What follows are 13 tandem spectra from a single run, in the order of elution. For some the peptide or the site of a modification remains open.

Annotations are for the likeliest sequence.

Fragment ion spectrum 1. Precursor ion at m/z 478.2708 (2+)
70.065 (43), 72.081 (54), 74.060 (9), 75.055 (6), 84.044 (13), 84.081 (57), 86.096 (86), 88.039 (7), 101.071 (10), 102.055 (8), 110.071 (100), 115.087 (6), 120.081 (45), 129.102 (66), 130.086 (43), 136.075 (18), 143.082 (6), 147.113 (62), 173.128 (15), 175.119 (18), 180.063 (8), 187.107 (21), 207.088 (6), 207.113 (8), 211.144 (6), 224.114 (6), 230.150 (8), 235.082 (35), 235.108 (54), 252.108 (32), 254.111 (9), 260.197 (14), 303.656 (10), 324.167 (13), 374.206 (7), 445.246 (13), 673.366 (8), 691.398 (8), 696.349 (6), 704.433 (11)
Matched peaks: 72.081 V immonium | 84.081 K-NH3 immonium | 86.096 L/I immonium | 110.071 H immonium | 129.102 y1-H2O | 130.086 y1-NH3 | 147.113 y1 | 260.197 y2 | 324.167 b2 | 696.349 b5
Ranked matches:
#1 HK(cm)WSVLK, 0.30
#2 NHPLYALK, 0.05
The evidence is split between these peptides.

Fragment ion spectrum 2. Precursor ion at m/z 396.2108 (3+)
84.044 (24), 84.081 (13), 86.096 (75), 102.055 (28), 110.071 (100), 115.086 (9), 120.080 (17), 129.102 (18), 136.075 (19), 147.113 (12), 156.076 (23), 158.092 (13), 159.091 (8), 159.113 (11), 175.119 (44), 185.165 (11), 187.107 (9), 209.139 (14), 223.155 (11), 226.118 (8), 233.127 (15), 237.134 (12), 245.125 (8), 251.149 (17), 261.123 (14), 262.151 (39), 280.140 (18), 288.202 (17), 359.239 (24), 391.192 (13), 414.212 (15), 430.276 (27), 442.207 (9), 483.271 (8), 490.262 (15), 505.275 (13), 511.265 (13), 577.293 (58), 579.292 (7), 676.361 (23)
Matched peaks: 84.044 E-H2O immonium | 86.096 L/I immonium | 102.055 E immonium | 110.071 H immonium | 136.075 Y immonium | 158.092 y1-NH3 | 159.113 internal VS-CO | 175.119 y1 | 187.107 internal VS | 209.139 internal HV-CO | 223.155 internal LH-CO | 233.127 a2 | 237.134 internal HV | 245.125 y2-NH3 | 251.149 internal LH | 261.123 b2 | 262.151 y2 | 391.192 y3 | 414.212 internal YLH | 483.271 a4 | 490.262 y4 | 511.265 b4 | 577.293 y5 | 676.361 y6
Ranked matches:
#1 PYLHVSVESR, 0.99
Calculated mass: 1185.6142 Da
Source protein: Uncharacterized protein KIAA2013 (KIAA2013, Q8IYS2)

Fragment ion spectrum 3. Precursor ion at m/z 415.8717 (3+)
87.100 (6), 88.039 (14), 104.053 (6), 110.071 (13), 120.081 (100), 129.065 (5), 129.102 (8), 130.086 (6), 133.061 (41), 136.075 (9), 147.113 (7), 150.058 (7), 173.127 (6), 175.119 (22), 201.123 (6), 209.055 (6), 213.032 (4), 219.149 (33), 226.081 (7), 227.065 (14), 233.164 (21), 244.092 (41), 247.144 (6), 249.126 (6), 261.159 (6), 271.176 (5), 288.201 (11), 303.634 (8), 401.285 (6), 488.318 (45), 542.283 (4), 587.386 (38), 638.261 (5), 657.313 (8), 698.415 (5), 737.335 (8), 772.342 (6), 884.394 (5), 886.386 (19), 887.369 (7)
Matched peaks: 88.039 D immonium | 104.053 M immonium | 110.071 H immonium | 120.081 F immonium | 150.058 y1 | 233.164 a2 | 249.126 y2 | 261.159 b2 | 542.283 y4 | 657.313 y5 | 772.342 y6 | 886.386 y7
Ranked matches:
#1 IFVNDDRHVM, 0.95
Calculated mass: 1244.5972 Da
Source protein: Interleukin enhancer-binding factor 3 (ILF3, Q12906)
Specificity: one end was not made by the enzyme

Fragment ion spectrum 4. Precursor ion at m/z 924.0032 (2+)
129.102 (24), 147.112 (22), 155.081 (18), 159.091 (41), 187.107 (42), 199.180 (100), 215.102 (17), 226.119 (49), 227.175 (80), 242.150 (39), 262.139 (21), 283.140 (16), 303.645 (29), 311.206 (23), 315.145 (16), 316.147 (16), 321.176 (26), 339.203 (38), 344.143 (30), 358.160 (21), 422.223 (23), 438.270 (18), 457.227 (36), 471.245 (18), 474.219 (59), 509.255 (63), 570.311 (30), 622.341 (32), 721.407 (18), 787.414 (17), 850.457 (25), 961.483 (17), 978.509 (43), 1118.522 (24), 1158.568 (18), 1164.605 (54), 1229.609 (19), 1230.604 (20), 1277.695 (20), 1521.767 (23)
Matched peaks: 129.102 y1-H2O | 147.112 y1 | 187.107 internal VD-CO | 199.180 a2 | 215.102 internal VD | 227.175 b2 | 321.176 y3 | 344.143 internal VDE | 358.160 internal DEL | 422.223 y4 | 457.227 internal IVDE | 509.255 y5 | 570.311 b5 | 622.341 y6 | 721.407 y7 | 850.457 y8 | 961.483 y9-NH3 | 978.509 y9 | 1164.605 y10 | 1277.695 y11 | 1521.767 y13
Ranked matches:
#1 IIVDELK(cm)QEVISTSSK, 0.75

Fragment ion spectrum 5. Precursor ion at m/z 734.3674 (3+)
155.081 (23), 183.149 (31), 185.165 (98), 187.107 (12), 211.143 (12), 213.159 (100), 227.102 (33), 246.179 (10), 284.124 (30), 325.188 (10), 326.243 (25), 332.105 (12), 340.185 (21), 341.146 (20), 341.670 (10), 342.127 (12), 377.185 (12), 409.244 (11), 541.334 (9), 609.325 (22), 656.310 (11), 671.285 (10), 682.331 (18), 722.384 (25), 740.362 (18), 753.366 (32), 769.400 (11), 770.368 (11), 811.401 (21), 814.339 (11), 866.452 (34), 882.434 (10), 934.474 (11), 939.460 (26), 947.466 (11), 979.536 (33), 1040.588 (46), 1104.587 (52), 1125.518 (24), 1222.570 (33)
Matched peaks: 155.081 internal PG | 183.149 a2 | 211.143 b2 | 246.179 y2 | 284.124 internal PGE | 325.188 b3 | 341.146 internal PGEG | 341.670 b6^2 | 377.185 b7^2 | 409.244 y3 | 609.325 y5 | 682.331 b6 | 722.384 b15-H2O^2 | 740.362 y6 | 753.366 b7 | 811.401 y7 | 866.452 b8 | 882.434 y8 | 939.460 y9 | 979.536 b9 | 1125.518 y11 | 1222.570 y12
Ranked matches:
#1 PLNYGHALLPGEGAAMAEYVK, 0.99
Calculated mass: 2200.0987 Da
Source protein: NF-kappa-B-activating protein (NKAP, Q8N5F7)

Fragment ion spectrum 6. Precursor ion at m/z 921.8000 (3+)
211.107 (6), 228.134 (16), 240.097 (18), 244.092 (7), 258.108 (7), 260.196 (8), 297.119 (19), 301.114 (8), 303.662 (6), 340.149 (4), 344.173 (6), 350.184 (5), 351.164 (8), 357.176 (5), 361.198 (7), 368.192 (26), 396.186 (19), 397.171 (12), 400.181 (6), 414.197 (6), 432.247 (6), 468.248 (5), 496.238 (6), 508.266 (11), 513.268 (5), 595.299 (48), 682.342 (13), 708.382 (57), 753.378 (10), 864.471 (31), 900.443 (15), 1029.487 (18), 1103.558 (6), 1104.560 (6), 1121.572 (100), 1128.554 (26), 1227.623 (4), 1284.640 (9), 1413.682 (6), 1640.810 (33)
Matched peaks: 258.108 internal ADA | 260.196 y2 | 301.114 internal NEG | 357.176 internal LNE | 400.181 internal NEGV | 414.197 internal LNEG | 432.247 y4 | 595.299 y5 | 682.342 y6 | 753.378 y7 | 900.443 y8 | 1029.487 y9 | 1128.554 y10 | 1227.623 y11 | 1284.640 y12 | 1413.682 y13 | 1640.810 y15
Ranked matches:
#1 VTFADAHRPKLNEGVVEFASYGDLK, 0.90
Calculated mass: 2762.4028 Da
Source protein: Serine/arginine-rich splicing factor 5 (SRSF5, Q13243)
Specificity: one end was not made by the enzyme

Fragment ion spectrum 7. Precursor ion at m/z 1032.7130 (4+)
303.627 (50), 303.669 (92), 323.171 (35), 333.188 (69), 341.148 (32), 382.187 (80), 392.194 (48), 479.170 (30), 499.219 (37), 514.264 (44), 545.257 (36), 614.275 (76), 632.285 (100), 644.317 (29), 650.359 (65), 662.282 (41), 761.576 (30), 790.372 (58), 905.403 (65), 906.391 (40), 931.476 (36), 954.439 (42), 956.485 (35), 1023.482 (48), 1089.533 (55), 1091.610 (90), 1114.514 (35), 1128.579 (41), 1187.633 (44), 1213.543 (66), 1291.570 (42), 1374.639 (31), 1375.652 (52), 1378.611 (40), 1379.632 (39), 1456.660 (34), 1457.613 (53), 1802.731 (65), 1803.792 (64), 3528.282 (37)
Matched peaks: 323.171 internal PPQ | 341.148 internal PEN | 382.187 b3 | 499.219 internal YTYA | 514.264 y4 | 545.257 b4 | 614.275 b5-H2O | 632.285 b5 | 662.282 internal PENTGY | 790.372 y6 | 905.403 y7 | 954.439 b8 | 1089.533 y9 | 1213.543 b10 | 1291.570 y11 | 1378.611 y12 | 1456.660 y26^2
Ranked matches:
#1 LHMYSPPQC(cam)VPENTGYTYALSSSYSSDALDFETEHK as its M+3 isotope, 0.90
Calculated mass: 4123.8092 Da
Source protein: SUN domain-containing protein 1 (SUN1, O94901)

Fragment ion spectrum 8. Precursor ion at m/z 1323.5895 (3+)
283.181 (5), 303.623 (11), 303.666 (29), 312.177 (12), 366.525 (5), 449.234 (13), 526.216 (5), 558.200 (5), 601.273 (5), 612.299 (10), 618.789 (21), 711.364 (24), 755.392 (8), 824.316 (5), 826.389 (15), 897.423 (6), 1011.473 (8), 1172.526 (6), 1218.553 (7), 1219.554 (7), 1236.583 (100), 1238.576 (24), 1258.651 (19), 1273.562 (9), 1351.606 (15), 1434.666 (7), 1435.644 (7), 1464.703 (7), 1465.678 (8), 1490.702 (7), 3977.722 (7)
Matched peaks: 312.177 y2 | 449.234 y3 | 612.299 y4 | 618.789 y10^2 | 711.364 y5 | 826.389 y6 | 897.423 y7 | 1011.473 y8 | 1218.553 y10-H2O | 1219.554 y10-NH3 | 1236.583 y10 | 1351.606 y11 | 1434.666 y25^2 | 1464.703 y12
Ranked matches:
#1 GSMYM(ox)QQQQPLLSTQDFNMAADIDPQNADVYHHR as its M+3 isotope, 0.35
#2 GSM(ox)YMQQQQPLLSTQDFNMAADIDPQNADVYHHR as its M+3 isotope, 0.30
These differ only in where the modification sits.

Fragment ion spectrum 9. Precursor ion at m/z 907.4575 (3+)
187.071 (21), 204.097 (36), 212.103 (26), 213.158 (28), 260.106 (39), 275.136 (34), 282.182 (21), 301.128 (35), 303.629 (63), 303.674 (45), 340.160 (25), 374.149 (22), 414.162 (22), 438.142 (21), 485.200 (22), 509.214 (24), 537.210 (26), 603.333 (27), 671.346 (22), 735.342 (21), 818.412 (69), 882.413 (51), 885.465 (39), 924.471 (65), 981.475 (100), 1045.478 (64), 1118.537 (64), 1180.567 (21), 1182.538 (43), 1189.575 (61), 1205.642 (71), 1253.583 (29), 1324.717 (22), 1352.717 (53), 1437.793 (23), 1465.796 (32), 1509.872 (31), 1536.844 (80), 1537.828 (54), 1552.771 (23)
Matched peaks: 213.158 b2 | 282.182 internal PIA | 603.333 b11^2 | 671.346 y6-CH4SO | 735.342 y6 | 818.412 y7-CH4SO | 882.413 y7 | 885.465 precursor-CH4SO^3 | 924.471 b8 | 981.475 y8-CH4SO | 1045.478 y8 | 1118.537 y9-CH4SO | 1180.567 y20-NH3^2 | 1182.538 y9 | 1189.575 y10-CH4SO | 1205.642 b11 | 1253.583 y10 | 1324.717 a12 | 1352.717 b12 | 1465.796 b13 | 1536.844 b14
Ranked matches:
#1 VLEARPEEPIAFLAHYFENM(ox)GLR as its M+2 isotope, 0.90
Calculated mass: 2717.3636 Da
Source protein: Tubulin polyglutamylase complex subunit 1 (TPGS1, Q6ZTW0)

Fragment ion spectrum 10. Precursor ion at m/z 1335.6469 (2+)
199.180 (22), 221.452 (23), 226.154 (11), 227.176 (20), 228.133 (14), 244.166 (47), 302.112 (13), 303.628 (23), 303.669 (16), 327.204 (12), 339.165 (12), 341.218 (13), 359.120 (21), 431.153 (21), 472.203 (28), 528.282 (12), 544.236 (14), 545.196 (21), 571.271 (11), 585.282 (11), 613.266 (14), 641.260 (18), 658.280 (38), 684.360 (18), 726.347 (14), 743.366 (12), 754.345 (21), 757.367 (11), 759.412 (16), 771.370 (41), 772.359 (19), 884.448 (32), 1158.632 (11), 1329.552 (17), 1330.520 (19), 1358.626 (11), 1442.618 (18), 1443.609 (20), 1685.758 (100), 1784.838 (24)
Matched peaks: 199.180 a2 | 227.176 b2 | 341.218 b3 | 585.282 b5 | 884.448 y7 | 1784.838 b16
Ranked matches:
#1 ILNEDGSPNLDFKPEDQPHFDIK as its M+2 isotope, 0.40

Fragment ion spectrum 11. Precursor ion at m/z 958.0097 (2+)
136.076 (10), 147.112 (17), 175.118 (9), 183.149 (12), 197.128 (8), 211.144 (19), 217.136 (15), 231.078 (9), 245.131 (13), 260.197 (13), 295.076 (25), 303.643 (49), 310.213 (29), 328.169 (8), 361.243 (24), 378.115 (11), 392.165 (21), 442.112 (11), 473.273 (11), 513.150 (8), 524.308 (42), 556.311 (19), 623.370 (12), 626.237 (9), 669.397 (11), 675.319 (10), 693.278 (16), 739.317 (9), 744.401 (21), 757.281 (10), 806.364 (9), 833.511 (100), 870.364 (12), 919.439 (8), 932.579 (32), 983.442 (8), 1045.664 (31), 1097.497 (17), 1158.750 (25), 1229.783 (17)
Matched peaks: 136.076 Y immonium | 147.112 y1 | 183.149 internal PL-CO | 197.128 internal VP | 211.144 internal PL | 217.136 a2 | 245.131 b2 | 260.197 y2 | 295.076 internal MM(diox) | 310.213 internal LVP | 328.169 b3-CH4SO | 361.243 y3 | 392.165 b3 | 442.112 internal M(ox)MM(diox) | 473.273 internal PLVY | 513.150 internal M(ox)MM(diox)A | 524.308 y4 | 623.370 y5 | 693.278 b6-CH4SO | 757.281 b6 | 806.364 b7-CH4SO | 833.511 y7 | 870.364 b7 | 919.439 b8-CH4SO | 932.579 y8 | 983.442 b8 | 1045.664 y9 | 1158.750 y10 | 1229.783 y11
Ranked matches:
#1 MLM(ox)MM(diox)ALLVPLVYTIK, 0.65
#2 MLM(ox)M(diox)MALLVPLVYTIK, 0.20
These differ only in where the modification sits.
Source protein: Cytochrome c1, heme protein, mitochondrial (CYC1, P08574)

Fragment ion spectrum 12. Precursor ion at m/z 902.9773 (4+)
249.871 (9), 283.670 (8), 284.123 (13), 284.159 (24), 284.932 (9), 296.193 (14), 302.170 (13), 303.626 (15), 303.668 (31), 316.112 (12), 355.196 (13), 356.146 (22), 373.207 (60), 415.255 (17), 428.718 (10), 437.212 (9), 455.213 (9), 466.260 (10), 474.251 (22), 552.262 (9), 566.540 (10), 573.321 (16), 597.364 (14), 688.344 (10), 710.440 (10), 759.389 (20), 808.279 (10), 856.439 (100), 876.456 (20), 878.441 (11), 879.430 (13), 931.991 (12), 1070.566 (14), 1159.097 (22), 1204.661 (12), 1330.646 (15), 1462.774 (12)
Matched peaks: 284.123 internal PAD | 284.159 b3-H2O | 302.170 b3 | 316.112 internal GEE | 355.196 y3-H2O | 356.146 internal PEE | 373.207 y3 | 415.255 b4 | 428.718 y8^2 | 455.213 internal PEEV | 474.251 y4 | 552.262 internal PEEVP | 573.321 y5 | 597.364 b6-H2O | 688.344 y6 | 710.440 b7-H2O | 759.389 y7 | 856.439 y8 | 931.991 y17^2 | 1070.566 y10 | 1159.097 y21^2
Ranked matches:
#1 TSLILSLVGEEFPEEVPPRAEEITIPADVTPEK as its M+3 isotope, 0.90
Calculated mass: 3604.8764 Da
Source protein: Mitochondrial Rho GTPase 2 (RHOT2, Q8IXI1)

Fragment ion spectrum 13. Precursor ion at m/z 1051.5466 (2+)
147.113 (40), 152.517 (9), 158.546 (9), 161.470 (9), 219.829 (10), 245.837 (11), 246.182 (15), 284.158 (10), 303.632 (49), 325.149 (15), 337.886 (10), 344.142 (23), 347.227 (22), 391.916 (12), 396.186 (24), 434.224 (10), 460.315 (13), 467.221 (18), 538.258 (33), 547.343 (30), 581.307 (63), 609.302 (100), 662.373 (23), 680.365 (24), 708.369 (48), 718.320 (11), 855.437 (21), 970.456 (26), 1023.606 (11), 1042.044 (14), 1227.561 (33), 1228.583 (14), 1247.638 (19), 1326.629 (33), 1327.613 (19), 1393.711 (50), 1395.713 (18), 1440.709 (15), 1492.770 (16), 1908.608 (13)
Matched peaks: no assignments
Ranked matches: unknown

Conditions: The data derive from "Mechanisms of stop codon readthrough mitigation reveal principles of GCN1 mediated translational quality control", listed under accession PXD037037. Organisms in this study: Caenorhabditis elegans and Homo sapiens. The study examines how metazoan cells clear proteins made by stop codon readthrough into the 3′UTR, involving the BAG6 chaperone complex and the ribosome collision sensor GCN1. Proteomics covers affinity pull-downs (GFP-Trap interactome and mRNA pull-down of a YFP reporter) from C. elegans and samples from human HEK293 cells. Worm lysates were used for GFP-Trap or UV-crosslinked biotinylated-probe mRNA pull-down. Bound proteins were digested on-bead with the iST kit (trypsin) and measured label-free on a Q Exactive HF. Proteins were subjected to digestion with trypsin. Run on Q Exactive HF, fragmented with HCD.